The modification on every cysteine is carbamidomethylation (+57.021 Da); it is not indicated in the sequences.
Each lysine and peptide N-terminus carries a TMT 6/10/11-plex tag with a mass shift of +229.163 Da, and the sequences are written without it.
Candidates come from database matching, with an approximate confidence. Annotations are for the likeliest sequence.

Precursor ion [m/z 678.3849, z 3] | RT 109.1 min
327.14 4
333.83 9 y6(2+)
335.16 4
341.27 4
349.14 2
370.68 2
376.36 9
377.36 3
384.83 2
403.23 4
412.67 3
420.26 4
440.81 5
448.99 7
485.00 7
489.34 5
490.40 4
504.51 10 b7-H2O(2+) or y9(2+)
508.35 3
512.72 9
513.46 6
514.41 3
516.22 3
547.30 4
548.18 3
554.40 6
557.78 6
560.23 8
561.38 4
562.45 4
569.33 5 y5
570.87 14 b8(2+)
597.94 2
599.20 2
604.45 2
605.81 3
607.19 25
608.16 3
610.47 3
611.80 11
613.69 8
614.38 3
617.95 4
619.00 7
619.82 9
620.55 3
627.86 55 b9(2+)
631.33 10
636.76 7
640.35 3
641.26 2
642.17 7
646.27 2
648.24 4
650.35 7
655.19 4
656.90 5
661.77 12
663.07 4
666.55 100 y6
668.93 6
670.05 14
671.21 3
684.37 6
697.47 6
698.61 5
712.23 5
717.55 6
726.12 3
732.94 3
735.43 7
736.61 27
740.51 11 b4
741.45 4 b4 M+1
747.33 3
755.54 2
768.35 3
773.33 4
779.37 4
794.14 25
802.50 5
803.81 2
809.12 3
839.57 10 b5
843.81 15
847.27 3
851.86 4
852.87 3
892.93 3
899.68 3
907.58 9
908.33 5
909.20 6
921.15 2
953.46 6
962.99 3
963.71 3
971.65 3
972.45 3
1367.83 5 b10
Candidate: FHIIVEGDNIPPPISR
Estimated probability: 99%
Alternative assignments: none in contention
PTMs: only the fixed ones
Molecular formula: C91[13C]4H150N23[15N]O25
Calculated mass: 2032.1309 Da
Precursor error: +1.0 ppm
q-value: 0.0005
Protein match: RNA helicase (PAPYR_702, A0ABQ8UW72)
Protein's organism: Paratrimastix pyriformis

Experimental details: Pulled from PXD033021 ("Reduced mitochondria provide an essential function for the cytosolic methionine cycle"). Derived from Paratrimastix pyriformis. Sample details: material: cells; tmt channels: differential centrifugation subcellular fractions (LOPIT). Digestion of the proteins employed trypsin. Note that the data were acquired on Orbitrap Fusion with CID fragmentation. Fragments were measured at unit resolution, so match them within 0.5 m/z.